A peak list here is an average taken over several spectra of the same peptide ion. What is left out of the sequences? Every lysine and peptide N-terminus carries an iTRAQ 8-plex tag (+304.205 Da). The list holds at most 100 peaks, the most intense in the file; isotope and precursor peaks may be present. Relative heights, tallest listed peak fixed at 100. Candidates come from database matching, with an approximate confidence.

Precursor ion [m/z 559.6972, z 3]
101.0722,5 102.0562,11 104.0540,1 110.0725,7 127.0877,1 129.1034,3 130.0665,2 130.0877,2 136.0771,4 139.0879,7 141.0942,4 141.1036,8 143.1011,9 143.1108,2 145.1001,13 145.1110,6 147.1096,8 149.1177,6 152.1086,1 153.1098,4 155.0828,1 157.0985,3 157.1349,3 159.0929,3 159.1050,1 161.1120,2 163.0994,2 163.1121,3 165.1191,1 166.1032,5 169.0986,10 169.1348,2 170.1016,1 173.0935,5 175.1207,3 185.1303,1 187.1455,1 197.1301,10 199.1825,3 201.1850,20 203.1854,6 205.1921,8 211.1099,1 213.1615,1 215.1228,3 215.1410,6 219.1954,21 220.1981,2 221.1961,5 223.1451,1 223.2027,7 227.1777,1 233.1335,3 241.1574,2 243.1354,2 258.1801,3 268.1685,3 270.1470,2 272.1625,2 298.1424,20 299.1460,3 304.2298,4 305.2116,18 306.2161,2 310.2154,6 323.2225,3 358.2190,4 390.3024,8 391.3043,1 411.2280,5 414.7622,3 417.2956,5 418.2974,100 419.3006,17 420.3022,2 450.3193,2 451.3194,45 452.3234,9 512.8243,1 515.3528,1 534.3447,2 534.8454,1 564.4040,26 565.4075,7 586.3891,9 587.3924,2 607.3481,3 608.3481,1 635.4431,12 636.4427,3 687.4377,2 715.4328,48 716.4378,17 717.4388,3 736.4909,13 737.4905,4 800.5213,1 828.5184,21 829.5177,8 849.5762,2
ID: IPAELLTALK - 99%
Taxon: Escherichia coli | Order not fixed by the main ion series: none
Fragment matches:
* 451.3194 = y1
* 564.4040 = y2
* 635.4431 = y3
* 736.4909 = y4
* 849.5762 = y5
* 418.2974 = b1
* 515.3528 = b2
* 586.3891 = b3
* 715.4328 = b4
* 828.5184 = b5
* 390.3024 = a1
* 687.4377 = a4
* 800.5213 = a5
* 141.1036 = int(PA-CO)
* 145.1001 = int(TA-CO)
* 155.0828 = int(TA-H2O)
* 157.1349 = int(AL-CO)
* 169.0986 = int(PA)
* 173.0935 = int(TA)
* 185.1303 = int(AL)
* 187.1455 = int(LT-CO)
* 197.1301 = int(LT-H2O)
* 199.1825 = int(LL-CO)
* 215.1410 = int(LT)
* 227.1777 = int(LL)
* 243.1354 = int(EL)
* 298.1424 = int(PAE)
* 411.2280 = int(PAEL)
* 102.0562 = imm. E
* 305.2116 = tag ion
* 170.1016 = int(PA) 13C
* 299.1460 = int(PAE) 13C
* 306.2161 = tag ion 13C
* 391.3043 = a1 13C
* 419.3006 = b1 13C
* 420.3022 = b1 13C2
* 452.3234 = y1 13C
* 565.4075 = y2 13C
* 587.3924 = b3 13C
* 636.4427 = y3 13C
* 716.4378 = b4 13C
* 717.4388 = b4 13C2
* 737.4905 = y4 13C
* 829.5177 = b5 13C

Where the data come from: The sample derives from Escherichia coli. MS/MS fragmentation: HCD.